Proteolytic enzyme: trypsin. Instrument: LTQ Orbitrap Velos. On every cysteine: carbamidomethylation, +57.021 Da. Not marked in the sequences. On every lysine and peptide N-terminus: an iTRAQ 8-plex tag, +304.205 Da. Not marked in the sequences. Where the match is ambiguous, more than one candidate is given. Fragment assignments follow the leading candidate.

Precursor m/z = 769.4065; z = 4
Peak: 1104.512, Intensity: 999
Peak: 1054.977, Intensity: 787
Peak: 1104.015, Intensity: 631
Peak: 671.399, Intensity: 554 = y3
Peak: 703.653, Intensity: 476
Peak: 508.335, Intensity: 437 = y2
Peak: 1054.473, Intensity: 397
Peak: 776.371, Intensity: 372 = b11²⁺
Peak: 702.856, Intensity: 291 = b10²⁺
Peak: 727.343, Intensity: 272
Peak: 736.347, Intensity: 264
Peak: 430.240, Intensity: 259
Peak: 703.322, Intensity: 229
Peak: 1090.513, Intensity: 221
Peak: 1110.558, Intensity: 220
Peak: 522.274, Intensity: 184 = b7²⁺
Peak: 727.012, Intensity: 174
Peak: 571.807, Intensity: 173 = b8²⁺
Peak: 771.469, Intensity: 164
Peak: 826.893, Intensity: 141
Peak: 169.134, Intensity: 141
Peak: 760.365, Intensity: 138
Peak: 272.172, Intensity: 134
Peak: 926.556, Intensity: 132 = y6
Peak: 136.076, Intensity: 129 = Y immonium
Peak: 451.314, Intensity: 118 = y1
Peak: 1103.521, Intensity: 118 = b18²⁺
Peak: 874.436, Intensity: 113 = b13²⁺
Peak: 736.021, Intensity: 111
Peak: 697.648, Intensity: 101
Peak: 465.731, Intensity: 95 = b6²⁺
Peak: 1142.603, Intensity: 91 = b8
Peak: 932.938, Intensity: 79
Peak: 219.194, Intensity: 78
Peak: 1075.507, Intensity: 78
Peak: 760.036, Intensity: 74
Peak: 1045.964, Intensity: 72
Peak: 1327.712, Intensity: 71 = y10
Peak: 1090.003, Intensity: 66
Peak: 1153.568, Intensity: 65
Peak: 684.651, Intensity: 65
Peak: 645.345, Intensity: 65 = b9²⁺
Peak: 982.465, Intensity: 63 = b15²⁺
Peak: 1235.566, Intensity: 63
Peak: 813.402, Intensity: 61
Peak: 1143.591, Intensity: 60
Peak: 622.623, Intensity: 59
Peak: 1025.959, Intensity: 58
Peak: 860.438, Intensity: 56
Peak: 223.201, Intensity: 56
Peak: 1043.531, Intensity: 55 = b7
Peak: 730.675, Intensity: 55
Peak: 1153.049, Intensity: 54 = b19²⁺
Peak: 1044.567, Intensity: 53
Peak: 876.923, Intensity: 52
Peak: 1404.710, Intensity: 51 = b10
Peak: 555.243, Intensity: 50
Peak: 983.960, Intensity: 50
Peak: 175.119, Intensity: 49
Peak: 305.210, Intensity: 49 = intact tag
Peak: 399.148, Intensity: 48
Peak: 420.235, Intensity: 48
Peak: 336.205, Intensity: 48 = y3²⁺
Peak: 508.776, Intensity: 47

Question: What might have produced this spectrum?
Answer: THQDSGIVFDM(ox)PVSEGQGVVYGK
Reliability: strong, 90%
Other contenders: none in contention

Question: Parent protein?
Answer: 20 kDa chaperonin, chloroplastic (PTTT1_LOCUS7215, A0A8J9SZJ8), residues 94 to 116.